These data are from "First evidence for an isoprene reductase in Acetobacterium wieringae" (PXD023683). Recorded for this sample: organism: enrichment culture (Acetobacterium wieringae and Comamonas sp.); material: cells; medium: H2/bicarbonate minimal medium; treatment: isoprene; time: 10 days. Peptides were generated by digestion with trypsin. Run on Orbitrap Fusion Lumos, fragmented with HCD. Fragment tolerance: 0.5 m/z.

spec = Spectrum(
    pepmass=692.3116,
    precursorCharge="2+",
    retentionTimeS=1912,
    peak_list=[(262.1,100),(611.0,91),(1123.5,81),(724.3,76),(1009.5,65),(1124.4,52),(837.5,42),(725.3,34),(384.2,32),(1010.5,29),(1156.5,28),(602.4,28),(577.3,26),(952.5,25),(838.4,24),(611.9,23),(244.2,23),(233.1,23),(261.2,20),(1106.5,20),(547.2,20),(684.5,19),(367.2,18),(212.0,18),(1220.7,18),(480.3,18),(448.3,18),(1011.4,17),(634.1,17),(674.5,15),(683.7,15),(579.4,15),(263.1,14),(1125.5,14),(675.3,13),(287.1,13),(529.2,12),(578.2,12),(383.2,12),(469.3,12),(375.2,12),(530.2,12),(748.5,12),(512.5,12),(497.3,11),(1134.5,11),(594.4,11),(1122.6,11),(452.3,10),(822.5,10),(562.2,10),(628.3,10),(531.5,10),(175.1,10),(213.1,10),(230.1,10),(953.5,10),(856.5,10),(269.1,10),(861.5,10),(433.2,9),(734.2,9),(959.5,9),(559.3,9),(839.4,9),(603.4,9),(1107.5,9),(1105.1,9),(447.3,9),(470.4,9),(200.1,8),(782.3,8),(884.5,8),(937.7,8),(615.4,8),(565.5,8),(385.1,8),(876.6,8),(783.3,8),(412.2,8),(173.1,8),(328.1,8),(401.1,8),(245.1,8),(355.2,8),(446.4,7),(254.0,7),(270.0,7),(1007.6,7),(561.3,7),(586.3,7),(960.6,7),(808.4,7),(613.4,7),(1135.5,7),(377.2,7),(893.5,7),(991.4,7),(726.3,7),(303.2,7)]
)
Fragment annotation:
- 175.1: y1
- 262.1: y2
- 377.2: y3
- 448.3: y4
- 577.3: y5
- 724.3: y6
- 837.5: y7
- 952.5: y8
- 1009.5: y9
- 1123.5: y10
- 1220.7: y11
- 611.0: y11++
- 261.2: b2
- 375.2: b3
- 547.2: b5
- 1007.6: b9
- 1122.6: b10
- 244.2: y2-H2O
- 559.3: y5-H2O
- 1106.5: y10-NH3
- 529.2: b5-H2O
- 233.1: a2
- 578.2: y5 iso1
- 725.3: y6 iso1
- 838.4: y7 iso1
- 953.5: y8 iso1
- 1010.5: y9 iso1
- 1107.5: y10-NH3 iso1
- 1124.4: y10 iso1
Candidate peptides:
#1 YPNGDIFEADSR (0.99)
Molecular formula: C60H86N16O22
Calculated monoisotopic mass: 1382.6103 Da
Order not shown by the fragments: none